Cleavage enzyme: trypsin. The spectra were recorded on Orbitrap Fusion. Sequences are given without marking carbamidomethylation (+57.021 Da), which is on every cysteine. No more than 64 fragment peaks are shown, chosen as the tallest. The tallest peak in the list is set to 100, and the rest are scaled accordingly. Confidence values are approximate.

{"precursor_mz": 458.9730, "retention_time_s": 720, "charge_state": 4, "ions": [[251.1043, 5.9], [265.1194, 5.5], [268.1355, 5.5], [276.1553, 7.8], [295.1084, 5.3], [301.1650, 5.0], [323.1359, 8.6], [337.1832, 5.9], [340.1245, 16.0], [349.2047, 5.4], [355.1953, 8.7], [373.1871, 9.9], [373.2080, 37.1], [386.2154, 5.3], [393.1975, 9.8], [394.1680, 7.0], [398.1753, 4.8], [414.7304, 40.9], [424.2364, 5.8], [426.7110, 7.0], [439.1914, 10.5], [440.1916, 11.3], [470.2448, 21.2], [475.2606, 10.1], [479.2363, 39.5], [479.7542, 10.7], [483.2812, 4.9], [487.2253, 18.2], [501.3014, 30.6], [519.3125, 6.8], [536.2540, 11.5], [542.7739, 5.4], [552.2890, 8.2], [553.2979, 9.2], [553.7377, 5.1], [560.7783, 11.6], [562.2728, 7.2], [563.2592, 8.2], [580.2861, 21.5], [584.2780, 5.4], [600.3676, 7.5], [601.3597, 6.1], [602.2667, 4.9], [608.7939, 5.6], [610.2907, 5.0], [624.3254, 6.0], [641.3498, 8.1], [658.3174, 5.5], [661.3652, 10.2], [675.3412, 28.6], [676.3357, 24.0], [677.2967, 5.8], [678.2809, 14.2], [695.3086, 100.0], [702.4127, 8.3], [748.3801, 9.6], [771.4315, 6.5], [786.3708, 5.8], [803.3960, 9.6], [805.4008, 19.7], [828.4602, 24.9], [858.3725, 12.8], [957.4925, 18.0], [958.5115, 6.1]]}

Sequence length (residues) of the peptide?
16 residues in total.

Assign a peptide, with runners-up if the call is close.
EPNRTDYEGGNVKPEK, firm

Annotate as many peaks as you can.
695.3086: b6-H2O, 414.7304: y8²⁺, 479.2363: b4-H2O, 373.2080: y3, 501.3014: y4, 828.4602: y8, 580.2861: b5-H2O, 470.2448: y9-H2O²⁺, 487.2253: NRTD internal, 957.4925: y9, 858.3725: b7-H2O, 560.7783: y10²⁺, 536.2540: y14³⁺, 355.1953: y3-H2O, 323.1359: b3-H2O, 276.1553: y2, 600.3676: y5, 426.7110: y15⁴⁺, 771.4315: y7, 584.2780: PNRTD internal, 386.2154: y7²⁺, 483.2812: y4-H2O